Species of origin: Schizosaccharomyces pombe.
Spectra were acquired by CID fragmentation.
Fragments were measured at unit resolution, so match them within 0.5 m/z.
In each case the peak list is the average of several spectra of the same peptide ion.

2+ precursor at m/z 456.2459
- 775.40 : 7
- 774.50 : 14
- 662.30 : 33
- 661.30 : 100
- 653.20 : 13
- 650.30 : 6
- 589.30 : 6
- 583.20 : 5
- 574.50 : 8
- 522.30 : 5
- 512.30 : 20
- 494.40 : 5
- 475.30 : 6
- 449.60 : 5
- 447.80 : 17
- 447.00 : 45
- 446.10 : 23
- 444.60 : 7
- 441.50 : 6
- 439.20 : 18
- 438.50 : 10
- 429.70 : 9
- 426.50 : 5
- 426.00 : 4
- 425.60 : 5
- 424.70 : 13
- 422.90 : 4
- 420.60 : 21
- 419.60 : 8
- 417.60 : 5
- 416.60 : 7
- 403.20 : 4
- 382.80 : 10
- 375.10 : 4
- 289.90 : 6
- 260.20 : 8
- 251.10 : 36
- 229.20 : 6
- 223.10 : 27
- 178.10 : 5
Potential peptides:
#1 HISVGWGR - 99%
Mods: none
Calculated mass: 910.4773 Da
Bonds covered: 5 of 7
Source protein: Elongator complex protein 1 (elp1, O59704)
Species: Schizosaccharomyces pombe
Order not shown by the fragments: W6-R8
Labelled peaks: 475.30 -> y4; 574.50 -> y5; 661.30 -> y6; 774.50 -> y7; 251.10 -> b2; 494.40 -> b5; 223.10 -> a2; 447.00 -> precursor-H2O++; 662.30 -> y6 13C; 775.40 -> y7 13C